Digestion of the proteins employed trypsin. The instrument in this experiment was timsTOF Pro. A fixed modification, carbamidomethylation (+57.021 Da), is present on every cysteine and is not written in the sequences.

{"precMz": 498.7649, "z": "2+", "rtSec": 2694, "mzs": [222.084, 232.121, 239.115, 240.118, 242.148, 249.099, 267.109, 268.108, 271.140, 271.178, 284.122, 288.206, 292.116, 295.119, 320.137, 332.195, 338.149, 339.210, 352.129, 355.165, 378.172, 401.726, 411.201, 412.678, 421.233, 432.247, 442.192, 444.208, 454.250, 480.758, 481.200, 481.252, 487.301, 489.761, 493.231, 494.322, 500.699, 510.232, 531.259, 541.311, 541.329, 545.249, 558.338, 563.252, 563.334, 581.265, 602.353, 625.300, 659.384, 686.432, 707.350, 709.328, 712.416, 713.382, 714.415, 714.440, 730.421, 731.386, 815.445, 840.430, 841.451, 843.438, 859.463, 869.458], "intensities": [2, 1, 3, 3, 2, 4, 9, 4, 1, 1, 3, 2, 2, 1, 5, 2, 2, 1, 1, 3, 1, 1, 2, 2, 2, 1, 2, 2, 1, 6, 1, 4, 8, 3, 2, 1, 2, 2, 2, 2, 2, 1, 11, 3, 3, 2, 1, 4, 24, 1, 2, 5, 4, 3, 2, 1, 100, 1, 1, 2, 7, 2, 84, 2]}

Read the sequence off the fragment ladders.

Precursor neutral mass is 995.515 Da (m/z 498.7649, charge state 2+).

The y-ion series, read from the C-terminus, with a start of 19.018 (water plus a proton):
y2 288.206: +269.188 = maybe L/I + R; order not shown
y4 487.301: +199.095 = maybe A + Q; order not shown
y5 558.338: +71.037 = A
y6 659.384: +101.046 = T
y7 730.421: +71.037 = A
y8 859.463: +129.042 = E
From the last y ion to the intact peptide (MH+): 137.06 = H

b series, read from the N-terminus, beginning at a proton (1.007):
b2 267.109: +266.102 = maybe E + H; order not shown
b3 338.149: +71.040 = A
b5 510.232: +172.083 = maybe A + T; order not shown
b6 581.265: +71.033 = A
b7 709.328: +128.063 = Q
MH+ minus water minus the last b ion: 269.18 = maybe L/I + R; order not shown

Partial sequence: HEATAAQ<269.188>.

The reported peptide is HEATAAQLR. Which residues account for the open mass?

The gap of 269.188 is LR, calculated 269.185.
Its calculated mass is 995.515 Da, and the precursor gives 995.515.

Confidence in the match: 99%
Ions assigned:
| m/z | ion |
|---|---|
| 239.12 | a2 |
| 242.15 | int(QL) |
| 249.10 | b2-H2O |
| 267.11 | b2 |
| 271.14 | int(AAQ) |
| 271.18 | y2-NH3 |
| 288.21 | y2 |
| 320.14 | b3-H2O |
| 338.15 | b3 |
| 355.17 | b7^2 |
| 421.23 | y8-H2O^2 |
| 487.30 | y4 |
| 489.76 | parent-H2O^2 |
| 510.23 | b5 |
| 541.31 | y5-NH3 |
| 558.34 | y5 |
| 563.25 | b6-H2O |
| 581.27 | b6 |
| 659.38 | y6 |
| 709.33 | b7 |
| 712.42 | y7-H2O |
| 730.42 | y7 |
| 841.45 | y8-H2O |
| 859.46 | y8 |